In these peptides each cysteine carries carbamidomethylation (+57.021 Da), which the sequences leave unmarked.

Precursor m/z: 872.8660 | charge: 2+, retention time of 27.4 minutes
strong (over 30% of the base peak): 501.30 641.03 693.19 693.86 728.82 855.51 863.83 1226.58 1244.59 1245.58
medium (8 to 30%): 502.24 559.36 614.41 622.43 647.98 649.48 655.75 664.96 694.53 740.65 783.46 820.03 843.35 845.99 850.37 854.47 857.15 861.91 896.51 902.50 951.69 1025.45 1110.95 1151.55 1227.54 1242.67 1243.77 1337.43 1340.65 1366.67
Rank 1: GSYAFDDSGCALPDGGR
Certainty: high, 90%
PTMs: only the fixed ones | Monoisotopic mass: 1743.7159 Da | Precursor mass error: +0.9 ppm | Explained intensity: 39% | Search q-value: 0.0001 | Order not shown by the fragments: G1-A4, F5-S8, G9-A11, P13-R17
Assigned peaks:
mz,ion
501.30,y5
502.24,y5+i
614.41,y6
843.35,b8
863.83,parent-H2O^2
902.50,y9
1226.58,b12-H2O
1227.54,b12-H2O+i
1244.59,b12
1245.58,b12+i
1366.67,y13

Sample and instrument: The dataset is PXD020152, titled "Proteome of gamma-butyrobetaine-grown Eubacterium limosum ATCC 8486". The specimen is from Eubacterium limosum. Proteolysis: trypsin. Run on Orbitrap Fusion. The fragment scans are low resolution (about ±0.5 m/z).